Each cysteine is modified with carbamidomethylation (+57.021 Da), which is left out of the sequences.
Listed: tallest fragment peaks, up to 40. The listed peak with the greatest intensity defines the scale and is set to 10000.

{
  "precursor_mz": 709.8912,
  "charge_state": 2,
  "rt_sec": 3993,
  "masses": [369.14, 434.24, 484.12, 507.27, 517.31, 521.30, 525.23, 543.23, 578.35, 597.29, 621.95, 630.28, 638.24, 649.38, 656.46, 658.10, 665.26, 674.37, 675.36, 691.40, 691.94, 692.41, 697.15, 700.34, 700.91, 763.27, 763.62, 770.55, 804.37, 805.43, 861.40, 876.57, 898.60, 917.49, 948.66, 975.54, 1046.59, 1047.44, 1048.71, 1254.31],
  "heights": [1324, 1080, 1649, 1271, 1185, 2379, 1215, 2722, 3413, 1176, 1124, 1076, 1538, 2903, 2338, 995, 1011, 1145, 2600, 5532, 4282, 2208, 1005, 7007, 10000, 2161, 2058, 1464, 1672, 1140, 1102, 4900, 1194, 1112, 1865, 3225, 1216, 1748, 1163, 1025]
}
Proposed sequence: ASTALVLNAGSSSLK, secure, 99%
PTMs: none; Elemental formula: C60H107N17O22; Theoretical neutral mass: 1417.7777 Da; Matched intensity: 45%; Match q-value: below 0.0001; Stretches of unproven order: S2-L5, S12-K15
Matched peaks: precursor-H2O++ = 700.91, y9 = 876.57, y6 = 578.35, y10 = 975.54, y7 = 649.38, b6 = 543.23, y5 = 521.30, b7 = 656.46, y8 = 763.27, b8 = 770.55, b6-H2O = 525.23, b10 = 898.60, y14++ = 674.37, y4 = 434.24

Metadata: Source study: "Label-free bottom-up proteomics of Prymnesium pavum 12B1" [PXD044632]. The specimen is from Prymnesium parvum. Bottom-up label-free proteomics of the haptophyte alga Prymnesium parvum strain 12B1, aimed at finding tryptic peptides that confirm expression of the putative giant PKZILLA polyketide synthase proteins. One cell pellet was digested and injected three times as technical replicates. Conditions of this sample: strain: 12B1; material: lyophilized cell pellet; extract: tryptic peptides (urea/SDS lysate). Proteins were proteolysed with trypsin. Instrument = Orbitrap Fusion; fragmentation = CID. Expect fragment mass errors of up to 0.5 m/z.